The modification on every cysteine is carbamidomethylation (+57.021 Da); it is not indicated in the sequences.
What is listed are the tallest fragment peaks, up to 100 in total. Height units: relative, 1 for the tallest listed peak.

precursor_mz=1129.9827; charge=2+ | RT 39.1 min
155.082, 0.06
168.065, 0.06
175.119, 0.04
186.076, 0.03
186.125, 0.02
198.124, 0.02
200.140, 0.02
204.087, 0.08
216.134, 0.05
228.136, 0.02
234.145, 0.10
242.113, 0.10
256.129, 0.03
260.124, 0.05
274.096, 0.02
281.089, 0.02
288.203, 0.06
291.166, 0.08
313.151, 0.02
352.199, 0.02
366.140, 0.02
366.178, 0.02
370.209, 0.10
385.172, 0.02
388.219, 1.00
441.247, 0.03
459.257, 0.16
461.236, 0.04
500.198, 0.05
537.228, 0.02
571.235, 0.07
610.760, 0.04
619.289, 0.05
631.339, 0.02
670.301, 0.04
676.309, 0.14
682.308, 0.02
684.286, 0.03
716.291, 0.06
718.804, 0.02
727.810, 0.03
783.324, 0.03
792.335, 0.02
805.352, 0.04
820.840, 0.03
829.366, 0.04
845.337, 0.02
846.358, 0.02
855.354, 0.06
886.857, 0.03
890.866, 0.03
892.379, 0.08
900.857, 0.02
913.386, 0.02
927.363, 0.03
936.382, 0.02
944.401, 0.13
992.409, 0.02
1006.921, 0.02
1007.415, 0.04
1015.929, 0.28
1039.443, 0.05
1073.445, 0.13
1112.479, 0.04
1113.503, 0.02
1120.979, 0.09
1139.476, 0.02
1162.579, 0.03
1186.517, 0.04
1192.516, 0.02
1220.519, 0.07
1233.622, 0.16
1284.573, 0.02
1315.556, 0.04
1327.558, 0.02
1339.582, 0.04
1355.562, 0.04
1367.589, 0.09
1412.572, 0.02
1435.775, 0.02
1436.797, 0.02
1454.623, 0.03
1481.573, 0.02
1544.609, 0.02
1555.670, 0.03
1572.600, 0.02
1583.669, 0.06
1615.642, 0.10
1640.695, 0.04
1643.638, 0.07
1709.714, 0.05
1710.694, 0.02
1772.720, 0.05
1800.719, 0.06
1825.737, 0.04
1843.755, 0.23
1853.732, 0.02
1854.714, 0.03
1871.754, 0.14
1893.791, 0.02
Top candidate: IN(deam)HCRFDEFFSEGCAPGSK (confident)
Theoretical neutral mass: 2257.9521 Da | Precursor error: -0.5 ppm | Protein match: Serotransferrin (TF, P02787) | Protein positions: 490-508 | Organism: Homo sapiens
Peak identities:
m/z 234.15: y2
m/z 291.17: y3
m/z 388.22: y4
m/z 459.26: y5
m/z 619.29: y6
m/z 676.31: y7
m/z 805.35: y8
m/z 892.38: y9
m/z 1039.44: y10
m/z 1186.52: y11
m/z 1315.56: y12
m/z 1893.79: y16
m/z 1015.93: y17++
m/z 366.18: b3
m/z 682.31: b5
m/z 829.37: b6
m/z 944.40: b7
m/z 1073.45: b8
m/z 1220.52: b9
m/z 610.76: b9++
m/z 1367.59: b10
m/z 684.29: b10++
m/z 1454.62: b11
m/z 727.81: b11++
m/z 1583.67: b12
m/z 792.34: b12++
m/z 1640.70: b13
m/z 820.84: b13++
m/z 1800.72: b14
m/z 900.86: b14++
m/z 1871.75: b15
m/z 936.38: b15++
m/z 216.13: y2-H2O
m/z 370.21: y4-H2O
m/z 441.25: y5-H2O
m/z 1412.57: y13-H2O
m/z 1006.92: y17-H2O++
m/z 1007.42: y17-NH3++
m/z 927.36: b7-NH3
m/z 718.80: b11-H2O++
m/z 783.32: b12-H2O++
m/z 1853.73: b15-H2O
m/z 1854.71: b15-NH3
m/z 1192.52: a9
m/z 1339.58: a10
m/z 1555.67: a12
m/z 1772.72: a14
m/z 1843.76: a15
m/z 1120.98: precursor-H2O++
m/z 155.08: int(PG)
m/z 242.11: int(PGS)
m/z 313.15: int(APGS)

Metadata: The specimen is from Homo sapiens. The study tests a serum- and albumin-free culture approach for adipose-derived stem cells (ASCs) and uses it to assess how hypoxia changes the ASC proteome. ASCs from three donors were preconditioned for 24 h at 20 % or 1 % oxygen. Conditioned medium was split into a secretome (>30 kDa) and a peptidome (3–30 kDa) fraction, cell lysates gave the proteome, and each was measured in four biological replicates by label-free LC-MS/MS. Sample details: strain: primary adipose-derived stem cells; medium: StemPro E8 serum- and albumin-free medium; time: 24 h preconditioning; method: nanoUPLC C18 reversed phase, Q Exactive Plus, positive mode, label-free. Digest: trypsin. The peptide ions were fragmented by HCD.